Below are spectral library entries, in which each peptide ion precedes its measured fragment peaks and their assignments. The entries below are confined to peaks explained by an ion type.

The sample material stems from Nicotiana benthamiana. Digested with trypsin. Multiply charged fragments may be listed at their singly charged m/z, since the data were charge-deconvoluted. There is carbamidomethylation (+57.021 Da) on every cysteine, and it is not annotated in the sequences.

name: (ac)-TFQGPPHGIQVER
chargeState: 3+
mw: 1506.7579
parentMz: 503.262
mzs: [101.071, 102.055, 116.070, 120.081, 127.086, 144.065, 155.081, 175.119, 263.139, 273.123, 600.318, 701.393, 838.453, 935.504, 1032.557, 1089.578, 1200.612, 1364.704]
intensities: [0.09, 0.12, 0.16, 0.35, 0.12, 0.12, 0.09, 0.16, 0.37, 0.11, 0.20, 0.32, 0.13, 0.44, 0.53, 0.61, 1.00, 0.09]
ann: ["imm Q", "imm E", "a1", "imm F", "int GP-CO", "b1", "int GP", "y1", "a2", "b2-H2O", "y11-H2O++", "y6", "y7", "y8", "y9", "y10", "y11-NH3", "y12"]
Certainty: high, 85%